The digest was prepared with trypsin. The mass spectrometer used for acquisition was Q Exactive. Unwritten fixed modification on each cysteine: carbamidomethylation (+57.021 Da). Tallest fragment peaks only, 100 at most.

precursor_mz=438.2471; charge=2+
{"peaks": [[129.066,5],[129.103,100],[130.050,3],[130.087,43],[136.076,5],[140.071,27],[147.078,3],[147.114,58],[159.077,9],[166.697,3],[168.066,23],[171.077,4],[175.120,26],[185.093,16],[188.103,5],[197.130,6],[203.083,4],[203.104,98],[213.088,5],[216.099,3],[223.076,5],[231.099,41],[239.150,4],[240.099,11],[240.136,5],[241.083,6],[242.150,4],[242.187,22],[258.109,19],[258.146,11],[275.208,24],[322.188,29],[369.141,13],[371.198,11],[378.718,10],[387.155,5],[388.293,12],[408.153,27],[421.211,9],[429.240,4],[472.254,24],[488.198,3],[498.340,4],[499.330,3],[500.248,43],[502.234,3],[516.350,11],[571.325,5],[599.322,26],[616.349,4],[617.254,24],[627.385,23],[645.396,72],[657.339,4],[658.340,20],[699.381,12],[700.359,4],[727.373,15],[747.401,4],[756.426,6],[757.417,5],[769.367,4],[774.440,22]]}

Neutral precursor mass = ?
874.480 Da, obtained as 2 × (m/z − 1.00728).

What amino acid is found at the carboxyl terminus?
Lysine, symbol K.

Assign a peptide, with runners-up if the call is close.
TEEQLKK
Assignment confidence: 99%

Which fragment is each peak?
147.114 y1, 275.208 y2, 388.293 y3, 516.350 y4, 645.396 y5, 774.440 y6, 231.099 b2, 488.198 b4, 129.103 y1-H2O, 130.087 y1-NH3, 498.340 y4-H2O, 499.330 y4-NH3, 627.385 y5-H2O, 756.426 y6-H2O, 757.417 y6-NH3, 378.718 y6-H2O^2, 213.088 b2-H2O, 203.104 a2, 429.240 prec-H2O^2, 240.099 int EQ-H2O, 242.150 int QL, 242.187 int LK, 258.109 int EQ, 369.141 int EEQ-H2O, 387.155 int EEQ